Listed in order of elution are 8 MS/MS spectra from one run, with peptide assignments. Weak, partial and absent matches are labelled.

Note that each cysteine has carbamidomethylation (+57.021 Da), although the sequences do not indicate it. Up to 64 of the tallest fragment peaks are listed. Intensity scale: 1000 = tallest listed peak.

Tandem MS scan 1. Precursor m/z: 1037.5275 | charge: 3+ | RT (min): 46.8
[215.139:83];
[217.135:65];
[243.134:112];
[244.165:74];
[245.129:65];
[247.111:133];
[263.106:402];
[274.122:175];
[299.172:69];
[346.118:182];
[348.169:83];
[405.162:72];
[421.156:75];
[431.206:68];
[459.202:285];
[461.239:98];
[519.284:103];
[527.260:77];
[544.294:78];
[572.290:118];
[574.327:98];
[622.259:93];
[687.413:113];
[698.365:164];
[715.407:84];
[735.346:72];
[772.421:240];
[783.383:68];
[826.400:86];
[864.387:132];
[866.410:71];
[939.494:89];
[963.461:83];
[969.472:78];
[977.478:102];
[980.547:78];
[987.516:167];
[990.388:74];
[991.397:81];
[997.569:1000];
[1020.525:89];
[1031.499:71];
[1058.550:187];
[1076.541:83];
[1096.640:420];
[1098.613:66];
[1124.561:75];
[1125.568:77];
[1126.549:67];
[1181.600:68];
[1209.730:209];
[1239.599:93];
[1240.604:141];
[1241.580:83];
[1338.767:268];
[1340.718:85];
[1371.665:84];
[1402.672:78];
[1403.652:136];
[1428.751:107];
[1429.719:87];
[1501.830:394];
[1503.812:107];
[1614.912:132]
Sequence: YHGLVQPVQ(+0.98)DTLETVGAELASQGPVSADVK isolated at M+1, probability 80%; YHGLVQPVQDTLETVGAELASQGPVSADVK isolated at M+2, probability 10%
The extra dalton could be deamidation or an isotope peak.
Fragment assignments for the first candidate:
[215.139:83] = ?;
[217.135:65] = ?;
[243.134:112] = ?;
[244.165:74] = ?;
[245.129:65] = ?;
[247.111:133] = ?;
[263.106:402] = ?;
[274.122:175] = ?;
[299.172:69] = ?;
[346.118:182] = ?;
[348.169:83] = ?;
[405.162:72] = ?;
[421.156:75] = ?;
[431.206:68] = ?;
[459.202:285] = ?;
[461.239:98] = ?;
[519.284:103] = y5;
[527.260:77] = ?;
[544.294:78] = ?;
[572.290:118] = ?;
[574.327:98] = ?;
[622.259:93] = ?;
[687.413:113] = ?;
[698.365:164] = b6;
[715.407:84] = y7;
[735.346:72] = ?;
[772.421:240] = y8;
[783.383:68] = b14-NH3 2+;
[826.400:86] = ?;
[864.387:132] = ?;
[866.410:71] = ?;
[939.494:89] = ?;
[963.461:83] = ?;
[969.472:78] = ?;
[977.478:102] = ?;
[980.547:78] = ?;
[987.516:167] = y10;
[990.388:74] = ?;
[991.397:81] = ?;
[997.569:1000] = ?;
[1020.525:89] = ?;
[1031.499:71] = parent-NH3 3+;
[1058.550:187] = y11;
[1076.541:83] = ?;
[1096.640:420] = ?;
[1098.613:66] = ?;
[1124.561:75] = ?;
[1125.568:77] = ?;
[1126.549:67] = ?;
[1181.600:68] = ?;
[1209.730:209] = ?;
[1239.599:93] = b11;
[1240.604:141] = b11 isotope;
[1241.580:83] = ?;
[1338.767:268] = ?;
[1340.718:85] = ?;
[1371.665:84] = ?;
[1402.672:78] = ?;
[1403.652:136] = ?;
[1428.751:107] = y15;
[1429.719:87] = ?;
[1501.830:394] = ?;
[1503.812:107] = ?;
[1614.912:132] = ?

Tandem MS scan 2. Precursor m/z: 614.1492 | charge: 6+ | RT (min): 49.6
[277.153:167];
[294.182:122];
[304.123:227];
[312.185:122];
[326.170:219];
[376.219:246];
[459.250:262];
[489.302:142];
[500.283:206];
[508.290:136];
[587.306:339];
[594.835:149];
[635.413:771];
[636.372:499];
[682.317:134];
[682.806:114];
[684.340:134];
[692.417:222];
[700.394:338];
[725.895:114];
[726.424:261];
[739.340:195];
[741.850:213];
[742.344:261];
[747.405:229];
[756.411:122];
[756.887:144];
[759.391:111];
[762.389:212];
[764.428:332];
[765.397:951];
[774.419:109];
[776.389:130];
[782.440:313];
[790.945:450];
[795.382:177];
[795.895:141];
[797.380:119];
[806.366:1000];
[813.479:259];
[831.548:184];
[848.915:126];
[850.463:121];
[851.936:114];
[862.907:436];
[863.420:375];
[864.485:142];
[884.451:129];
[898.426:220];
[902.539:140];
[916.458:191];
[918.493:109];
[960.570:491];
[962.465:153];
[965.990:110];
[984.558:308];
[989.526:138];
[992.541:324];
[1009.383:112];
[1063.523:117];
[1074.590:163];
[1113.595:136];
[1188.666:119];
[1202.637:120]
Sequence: YDKNYDGRLEIDELAQILPTEQNFLLQFHR isolated at M+1, probability 90%
Backbone bonds with an ion: 13 of 29
Fragment assignments:
[277.153:167] = ?;
[294.182:122] = ?;
[304.123:227] = ?;
[312.185:122] = ?;
[326.170:219] = ?;
[376.219:246] = ?;
[459.250:262] = y3;
[489.302:142] = ?;
[500.283:206] = ?;
[508.290:136] = ?;
[587.306:339] = y4;
[594.835:149] = ?;
[635.413:771] = ?;
[636.372:499] = ?;
[682.317:134] = ?;
[682.806:114] = ?;
[684.340:134] = b11 2+;
[692.417:222] = ?;
[700.394:338] = y5;
[725.895:114] = ?;
[726.424:261] = ?;
[739.340:195] = ?;
[741.850:213] = b12 2+;
[742.344:261] = ?;
[747.405:229] = ?;
[756.411:122] = ?;
[756.887:144] = y12-NH3 2+;
[759.391:111] = ?;
[762.389:212] = ?;
[764.428:332] = ?;
[765.397:951] = y12 2+;
[774.419:109] = ?;
[776.389:130] = ?;
[782.440:313] = ?;
[790.945:450] = ?;
[795.382:177] = ?;
[795.895:141] = ?;
[797.380:119] = ?;
[806.366:1000] = b13 2+;
[813.479:259] = y6;
[831.548:184] = ?;
[848.915:126] = ?;
[850.463:121] = ?;
[851.936:114] = ?;
[862.907:436] = b14 2+;
[863.420:375] = ?;
[864.485:142] = ?;
[884.451:129] = ?;
[898.426:220] = b15 2+;
[902.539:140] = ?;
[916.458:191] = ?;
[918.493:109] = ?;
[960.570:491] = ?;
[962.465:153] = b16 2+;
[965.990:110] = ?;
[984.558:308] = ?;
[989.526:138] = ?;
[992.541:324] = ?;
[1009.383:112] = ?;
[1063.523:117] = ?;
[1074.590:163] = y8;
[1113.595:136] = ?;
[1188.666:119] = ?;
[1202.637:120] = y9

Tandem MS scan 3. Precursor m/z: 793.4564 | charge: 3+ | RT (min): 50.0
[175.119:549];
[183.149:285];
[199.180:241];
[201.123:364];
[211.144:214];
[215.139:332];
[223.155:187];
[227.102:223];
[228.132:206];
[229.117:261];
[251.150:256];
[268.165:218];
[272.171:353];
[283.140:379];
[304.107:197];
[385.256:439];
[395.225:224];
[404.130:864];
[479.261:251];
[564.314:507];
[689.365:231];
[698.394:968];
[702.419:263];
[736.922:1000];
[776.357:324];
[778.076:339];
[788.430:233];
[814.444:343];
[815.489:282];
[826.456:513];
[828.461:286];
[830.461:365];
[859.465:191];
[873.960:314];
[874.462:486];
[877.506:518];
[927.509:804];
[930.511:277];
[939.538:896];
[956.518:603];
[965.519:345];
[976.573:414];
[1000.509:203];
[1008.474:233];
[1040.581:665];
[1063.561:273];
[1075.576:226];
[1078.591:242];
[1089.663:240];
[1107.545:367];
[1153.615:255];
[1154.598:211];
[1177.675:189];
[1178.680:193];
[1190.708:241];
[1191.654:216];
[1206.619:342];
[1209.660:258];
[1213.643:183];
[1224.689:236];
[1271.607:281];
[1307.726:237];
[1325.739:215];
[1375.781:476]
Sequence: KEVEVVENILATIIQPNQAIR isolated at M+1, probability 90%
Backbone bonds with an ion: 7 of 20
Fragment assignments:
[175.119:549] = y1;
[183.149:285] = ?;
[199.180:241] = ?;
[201.123:364] = ?;
[211.144:214] = ?;
[215.139:332] = ?;
[223.155:187] = ?;
[227.102:223] = ?;
[228.132:206] = ?;
[229.117:261] = ?;
[251.150:256] = ?;
[268.165:218] = ?;
[272.171:353] = ?;
[283.140:379] = ?;
[304.107:197] = ?;
[385.256:439] = ?;
[395.225:224] = ?;
[404.130:864] = ?;
[479.261:251] = ?;
[564.314:507] = ?;
[689.365:231] = ?;
[698.394:968] = y6;
[702.419:263] = ?;
[736.922:1000] = ?;
[776.357:324] = ?;
[778.076:339] = ?;
[788.430:233] = ?;
[814.444:343] = ?;
[815.489:282] = ?;
[826.456:513] = y7;
[828.461:286] = ?;
[830.461:365] = ?;
[859.465:191] = ?;
[873.960:314] = ?;
[874.462:486] = ?;
[877.506:518] = ?;
[927.509:804] = ?;
[930.511:277] = ?;
[939.538:896] = y8;
[956.518:603] = ?;
[965.519:345] = ?;
[976.573:414] = ?;
[1000.509:203] = ?;
[1008.474:233] = ?;
[1040.581:665] = b9;
[1063.561:273] = ?;
[1075.576:226] = ?;
[1078.591:242] = ?;
[1089.663:240] = ?;
[1107.545:367] = ?;
[1153.615:255] = ?;
[1154.598:211] = ?;
[1177.675:189] = ?;
[1178.680:193] = ?;
[1190.708:241] = ?;
[1191.654:216] = ?;
[1206.619:342] = ?;
[1209.660:258] = ?;
[1213.643:183] = ?;
[1224.689:236] = b11;
[1271.607:281] = ?;
[1307.726:237] = b12-H2O;
[1325.739:215] = b12;
[1375.781:476] = ?

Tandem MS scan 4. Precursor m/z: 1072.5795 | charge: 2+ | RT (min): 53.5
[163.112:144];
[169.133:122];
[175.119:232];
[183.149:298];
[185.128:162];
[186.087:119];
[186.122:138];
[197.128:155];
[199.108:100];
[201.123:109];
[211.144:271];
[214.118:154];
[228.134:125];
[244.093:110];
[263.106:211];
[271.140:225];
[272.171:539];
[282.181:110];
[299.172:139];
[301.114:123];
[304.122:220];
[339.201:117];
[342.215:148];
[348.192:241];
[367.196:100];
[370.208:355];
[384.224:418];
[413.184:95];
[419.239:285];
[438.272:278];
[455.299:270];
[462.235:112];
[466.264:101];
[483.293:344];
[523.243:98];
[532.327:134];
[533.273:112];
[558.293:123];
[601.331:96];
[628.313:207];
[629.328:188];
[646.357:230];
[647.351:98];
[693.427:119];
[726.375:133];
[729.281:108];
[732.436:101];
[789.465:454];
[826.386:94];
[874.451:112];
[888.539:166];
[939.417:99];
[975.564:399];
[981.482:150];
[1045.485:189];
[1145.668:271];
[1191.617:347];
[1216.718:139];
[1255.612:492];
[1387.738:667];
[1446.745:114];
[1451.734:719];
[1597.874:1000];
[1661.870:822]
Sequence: IGVNVPIPVPLPM(+15.99)FSFTGSR, probability 90%
Backbone bonds with an ion: 6 of 19; Cleavage: one end was not made by the enzyme
Fragment assignments:
[163.112:144] = ?;
[169.133:122] = ?;
[175.119:232] = y1;
[183.149:298] = ?;
[185.128:162] = ?;
[186.087:119] = ?;
[186.122:138] = ?;
[197.128:155] = ?;
[199.108:100] = ?;
[201.123:109] = ?;
[211.144:271] = ?;
[214.118:154] = ?;
[228.134:125] = ?;
[244.093:110] = ?;
[263.106:211] = ?;
[271.140:225] = int(GVN);
[272.171:539] = ?;
[282.181:110] = ?;
[299.172:139] = ?;
[301.114:123] = ?;
[304.122:220] = ?;
[339.201:117] = ?;
[342.215:148] = ?;
[348.192:241] = ?;
[367.196:100] = b4-NH3;
[370.208:355] = int(GVNV);
[384.224:418] = b4;
[413.184:95] = ?;
[419.239:285] = ?;
[438.272:278] = ?;
[455.299:270] = a5;
[462.235:112] = ?;
[466.264:101] = b5-NH3;
[483.293:344] = b5;
[523.243:98] = ?;
[532.327:134] = ?;
[533.273:112] = ?;
[558.293:123] = ?;
[601.331:96] = ?;
[628.313:207] = y11 2+;
[629.328:188] = ?;
[646.357:230] = ?;
[647.351:98] = ?;
[693.427:119] = b7;
[726.375:133] = y13 2+;
[729.281:108] = ?;
[732.436:101] = ?;
[789.465:454] = ?;
[826.386:94] = ?;
[874.451:112] = ?;
[888.539:166] = ?;
[939.417:99] = ?;
[975.564:399] = ?;
[981.482:150] = y9-CH4SO;
[1045.485:189] = y9;
[1145.668:271] = ?;
[1191.617:347] = y11-CH4SO;
[1216.718:139] = ?;
[1255.612:492] = y11;
[1387.738:667] = y13-CH4SO;
[1446.745:114] = ?;
[1451.734:719] = y13;
[1597.874:1000] = y15-CH4SO;
[1661.870:822] = y15

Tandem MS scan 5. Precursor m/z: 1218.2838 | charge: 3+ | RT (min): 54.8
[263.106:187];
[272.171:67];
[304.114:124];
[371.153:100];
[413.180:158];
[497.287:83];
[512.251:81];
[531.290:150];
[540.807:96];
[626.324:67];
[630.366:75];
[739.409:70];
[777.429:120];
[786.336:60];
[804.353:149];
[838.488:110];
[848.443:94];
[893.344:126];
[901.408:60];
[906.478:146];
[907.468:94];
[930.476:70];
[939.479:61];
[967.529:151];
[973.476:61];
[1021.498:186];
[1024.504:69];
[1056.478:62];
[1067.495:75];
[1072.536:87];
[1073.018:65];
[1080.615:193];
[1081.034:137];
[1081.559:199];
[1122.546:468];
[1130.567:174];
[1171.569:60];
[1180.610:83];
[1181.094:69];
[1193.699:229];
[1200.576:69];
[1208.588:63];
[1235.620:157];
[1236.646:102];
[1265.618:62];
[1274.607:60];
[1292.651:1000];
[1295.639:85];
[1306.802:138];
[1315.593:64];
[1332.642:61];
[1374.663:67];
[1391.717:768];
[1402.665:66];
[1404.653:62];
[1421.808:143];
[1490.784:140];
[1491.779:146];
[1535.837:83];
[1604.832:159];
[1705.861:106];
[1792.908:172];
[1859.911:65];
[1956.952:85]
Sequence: RKPDEIVELILDNCYSTNVVGLTDEFVNLER isolated at M+2, probability 99%
Backbone bonds with an ion: 23 of 30
Fragment assignments:
[263.106:187] = ?;
[272.171:67] = ?;
[304.114:124] = ?;
[371.153:100] = ?;
[413.180:158] = ?;
[497.287:83] = b4;
[512.251:81] = ?;
[531.290:150] = y4;
[540.807:96] = b9 2+;
[626.324:67] = b5;
[630.366:75] = y5;
[739.409:70] = b6;
[777.429:120] = y6;
[786.336:60] = ?;
[804.353:149] = ?;
[838.488:110] = b7;
[848.443:94] = b14 2+;
[893.344:126] = ?;
[901.408:60] = ?;
[906.478:146] = y7;
[907.468:94] = ?;
[930.476:70] = ?;
[939.479:61] = ?;
[967.529:151] = b8;
[973.476:61] = b16 2+;
[1021.498:186] = y8;
[1024.504:69] = ?;
[1056.478:62] = ?;
[1067.495:75] = ?;
[1072.536:87] = b18-NH3 2+;
[1073.018:65] = ?;
[1080.615:193] = b9;
[1081.034:137] = b18 2+;
[1081.559:199] = ?;
[1122.546:468] = y9;
[1130.567:174] = b19 2+;
[1171.569:60] = b20-NH3 2+;
[1180.610:83] = ?;
[1181.094:69] = ?;
[1193.699:229] = b10;
[1200.576:69] = ?;
[1208.588:63] = ?;
[1235.620:157] = y10;
[1236.646:102] = ?;
[1265.618:62] = ?;
[1274.607:60] = ?;
[1292.651:1000] = y11;
[1295.639:85] = ?;
[1306.802:138] = ?;
[1315.593:64] = ?;
[1332.642:61] = ?;
[1374.663:67] = ?;
[1391.717:768] = y12;
[1402.665:66] = ?;
[1404.653:62] = ?;
[1421.808:143] = b12;
[1490.784:140] = y13;
[1491.779:146] = y13 isotope;
[1535.837:83] = b13;
[1604.832:159] = y14;
[1705.861:106] = y15;
[1792.908:172] = y16;
[1859.911:65] = ?;
[1956.952:85] = ?

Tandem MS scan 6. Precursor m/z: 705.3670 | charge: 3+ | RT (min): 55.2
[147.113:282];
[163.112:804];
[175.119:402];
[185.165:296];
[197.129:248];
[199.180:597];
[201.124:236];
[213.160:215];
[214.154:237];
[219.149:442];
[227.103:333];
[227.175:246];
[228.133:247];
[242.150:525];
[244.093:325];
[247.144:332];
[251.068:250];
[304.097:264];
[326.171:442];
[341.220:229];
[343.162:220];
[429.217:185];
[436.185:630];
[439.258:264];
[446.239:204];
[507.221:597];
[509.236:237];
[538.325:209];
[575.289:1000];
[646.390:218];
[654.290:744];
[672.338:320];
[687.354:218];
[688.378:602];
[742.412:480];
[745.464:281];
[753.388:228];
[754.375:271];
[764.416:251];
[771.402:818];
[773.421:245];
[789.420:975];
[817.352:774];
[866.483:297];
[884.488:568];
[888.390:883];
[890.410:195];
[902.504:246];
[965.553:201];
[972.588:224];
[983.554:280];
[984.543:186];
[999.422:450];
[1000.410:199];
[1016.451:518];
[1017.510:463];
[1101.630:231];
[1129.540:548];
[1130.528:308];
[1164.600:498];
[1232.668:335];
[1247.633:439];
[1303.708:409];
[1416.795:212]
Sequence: QLGFPEVLVIQAYFACEK isolated at M+2, probability 99%
Backbone bonds with an ion: 13 of 17
Fragment assignments:
[147.113:282] = y1;
[163.112:804] = ?;
[175.119:402] = ?;
[185.165:296] = ?;
[197.129:248] = ?;
[199.180:597] = ?;
[201.124:236] = ?;
[213.160:215] = ?;
[214.154:237] = a2;
[219.149:442] = ?;
[227.103:333] = ?;
[227.175:246] = ?;
[228.133:247] = ?;
[242.150:525] = b2;
[244.093:325] = ?;
[247.144:332] = ?;
[251.068:250] = ?;
[304.097:264] = ?;
[326.171:442] = int(PEV);
[341.220:229] = int(VIQ);
[343.162:220] = ?;
[429.217:185] = b4-NH3;
[436.185:630] = y3;
[439.258:264] = ?;
[446.239:204] = b4;
[507.221:597] = y4;
[509.236:237] = ?;
[538.325:209] = int(PEVLV);
[575.289:1000] = ?;
[646.390:218] = ?;
[654.290:744] = y5;
[672.338:320] = b6;
[687.354:218] = ?;
[688.378:602] = ?;
[742.412:480] = ?;
[745.464:281] = ?;
[753.388:228] = b7-H2O;
[754.375:271] = b7-NH3;
[764.416:251] = ?;
[771.402:818] = b7;
[773.421:245] = ?;
[789.420:975] = ?;
[817.352:774] = y6;
[866.483:297] = b8-H2O;
[884.488:568] = b8;
[888.390:883] = y7;
[890.410:195] = ?;
[902.504:246] = ?;
[965.553:201] = b9-H2O;
[972.588:224] = ?;
[983.554:280] = b9;
[984.543:186] = ?;
[999.422:450] = y8-NH3;
[1000.410:199] = ?;
[1016.451:518] = y8;
[1017.510:463] = ?;
[1101.630:231] = ?;
[1129.540:548] = y9;
[1130.528:308] = ?;
[1164.600:498] = ?;
[1232.668:335] = ?;
[1247.633:439] = ?;
[1303.708:409] = ?;
[1416.795:212] = ?

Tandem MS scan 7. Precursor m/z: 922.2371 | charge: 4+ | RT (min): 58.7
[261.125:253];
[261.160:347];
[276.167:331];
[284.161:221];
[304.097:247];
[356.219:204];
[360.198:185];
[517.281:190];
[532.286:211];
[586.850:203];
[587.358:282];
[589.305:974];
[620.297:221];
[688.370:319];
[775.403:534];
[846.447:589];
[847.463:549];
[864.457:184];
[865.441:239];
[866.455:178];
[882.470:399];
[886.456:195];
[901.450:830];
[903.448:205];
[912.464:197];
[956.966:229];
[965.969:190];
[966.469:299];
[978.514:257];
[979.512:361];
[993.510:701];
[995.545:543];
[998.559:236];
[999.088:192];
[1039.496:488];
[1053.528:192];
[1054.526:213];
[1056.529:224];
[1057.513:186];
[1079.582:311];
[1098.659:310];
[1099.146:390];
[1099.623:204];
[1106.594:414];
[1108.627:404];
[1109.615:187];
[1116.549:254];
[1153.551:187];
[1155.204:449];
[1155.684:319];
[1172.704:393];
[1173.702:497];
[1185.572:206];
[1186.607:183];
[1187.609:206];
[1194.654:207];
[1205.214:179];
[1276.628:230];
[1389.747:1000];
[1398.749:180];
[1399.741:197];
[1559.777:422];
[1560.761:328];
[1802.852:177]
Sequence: ILELGGNNAIIVM(+15.99)DDADLN(+0.98)LAIPSVLFASVGTAGQR isolated at M+1, probability 50%; ILELGGNNAIIVM(+15.99)DDADLNLAIPSVLFASVGTAGQR isolated at M+2, probability 40%
The extra dalton could be deamidation or an isotope peak.
Fragment assignments for the first candidate:
[261.125:253] = ?;
[261.160:347] = ?;
[276.167:331] = ?;
[284.161:221] = int(PSV);
[304.097:247] = ?;
[356.219:204] = b3;
[360.198:185] = y3;
[517.281:190] = ?;
[532.286:211] = y5;
[586.850:203] = ?;
[587.358:282] = ?;
[589.305:974] = y6;
[620.297:221] = ?;
[688.370:319] = y7;
[775.403:534] = y8;
[846.447:589] = y9;
[847.463:549] = ?;
[864.457:184] = b9-H2O;
[865.441:239] = b9-NH3;
[866.455:178] = ?;
[882.470:399] = b9;
[886.456:195] = ?;
[901.450:830] = ?;
[903.448:205] = ?;
[912.464:197] = ?;
[956.966:229] = ?;
[965.969:190] = ?;
[966.469:299] = ?;
[978.514:257] = b10-NH3;
[979.512:361] = b10-NH3 isotope;
[993.510:701] = y10;
[995.545:543] = b10;
[998.559:236] = ?;
[999.088:192] = ?;
[1039.496:488] = ?;
[1053.528:192] = ?;
[1054.526:213] = ?;
[1056.529:224] = ?;
[1057.513:186] = ?;
[1079.582:311] = ?;
[1098.659:310] = ?;
[1099.146:390] = ?;
[1099.623:204] = ?;
[1106.594:414] = y11;
[1108.627:404] = b11;
[1109.615:187] = ?;
[1116.549:254] = ?;
[1153.551:187] = ?;
[1155.204:449] = ?;
[1155.684:319] = ?;
[1172.704:393] = ?;
[1173.702:497] = ?;
[1185.572:206] = ?;
[1186.607:183] = ?;
[1187.609:206] = ?;
[1194.654:207] = ?;
[1205.214:179] = ?;
[1276.628:230] = ?;
[1389.747:1000] = y14;
[1398.749:180] = ?;
[1399.741:197] = ?;
[1559.777:422] = ?;
[1560.761:328] = ?;
[1802.852:177] = ?

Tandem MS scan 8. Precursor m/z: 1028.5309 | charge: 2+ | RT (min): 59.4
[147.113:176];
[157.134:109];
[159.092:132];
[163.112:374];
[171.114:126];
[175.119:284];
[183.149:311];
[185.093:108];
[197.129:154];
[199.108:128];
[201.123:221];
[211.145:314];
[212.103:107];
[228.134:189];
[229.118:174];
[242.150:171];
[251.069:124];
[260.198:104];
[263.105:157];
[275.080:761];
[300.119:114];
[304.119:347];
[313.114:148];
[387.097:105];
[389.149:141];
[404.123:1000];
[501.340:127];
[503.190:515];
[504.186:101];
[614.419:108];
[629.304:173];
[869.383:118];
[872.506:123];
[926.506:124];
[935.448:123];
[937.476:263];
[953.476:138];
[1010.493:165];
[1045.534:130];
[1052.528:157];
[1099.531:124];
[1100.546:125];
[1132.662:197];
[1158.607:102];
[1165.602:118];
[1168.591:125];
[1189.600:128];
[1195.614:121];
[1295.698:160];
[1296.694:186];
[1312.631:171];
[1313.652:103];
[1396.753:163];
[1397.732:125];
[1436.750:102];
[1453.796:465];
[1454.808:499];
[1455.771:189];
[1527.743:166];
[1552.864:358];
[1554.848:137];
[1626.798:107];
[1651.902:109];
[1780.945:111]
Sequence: NCEVVGTYFLEELLQLK isolated at M+1, probability 99%
Backbone bonds with an ion: 11 of 16
Fragment assignments:
[147.113:176] = y1;
[157.134:109] = ?;
[159.092:132] = ?;
[163.112:374] = ?;
[171.114:126] = ?;
[175.119:284] = ?;
[183.149:311] = ?;
[185.093:108] = ?;
[197.129:154] = ?;
[199.108:128] = ?;
[201.123:221] = ?;
[211.145:314] = ?;
[212.103:107] = ?;
[228.134:189] = ?;
[229.118:174] = ?;
[242.150:171] = ?;
[251.069:124] = ?;
[260.198:104] = y2;
[263.105:157] = ?;
[275.080:761] = b2;
[300.119:114] = ?;
[304.119:347] = ?;
[313.114:148] = ?;
[387.097:105] = b3-NH3;
[389.149:141] = int(CEV);
[404.123:1000] = b3;
[501.340:127] = y4;
[503.190:515] = b4;
[504.186:101] = ?;
[614.419:108] = y5;
[629.304:173] = ?;
[869.383:118] = ?;
[872.506:123] = y7;
[926.506:124] = ?;
[935.448:123] = ?;
[937.476:263] = ?;
[953.476:138] = ?;
[1010.493:165] = ?;
[1045.534:130] = ?;
[1052.528:157] = ?;
[1099.531:124] = ?;
[1100.546:125] = ?;
[1132.662:197] = y9;
[1158.607:102] = ?;
[1165.602:118] = ?;
[1168.591:125] = ?;
[1189.600:128] = ?;
[1195.614:121] = ?;
[1295.698:160] = ?;
[1296.694:186] = ?;
[1312.631:171] = ?;
[1313.652:103] = ?;
[1396.753:163] = y11;
[1397.732:125] = ?;
[1436.750:102] = y12-NH3;
[1453.796:465] = y12;
[1454.808:499] = y12 isotope;
[1455.771:189] = ?;
[1527.743:166] = ?;
[1552.864:358] = y13;
[1554.848:137] = ?;
[1626.798:107] = ?;
[1651.902:109] = y14;
[1780.945:111] = y15

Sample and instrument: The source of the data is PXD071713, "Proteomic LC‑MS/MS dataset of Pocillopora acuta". The sample comes from Pocillopora acuta. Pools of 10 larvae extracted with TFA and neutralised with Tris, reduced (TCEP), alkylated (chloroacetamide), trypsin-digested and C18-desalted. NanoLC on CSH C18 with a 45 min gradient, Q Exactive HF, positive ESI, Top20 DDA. Conditions of this sample: material: whole larvae (pool of 10); time: stage 4 settler. Digestion was done with trypsin. Run on Q Exactive HF, fragmented with HCD.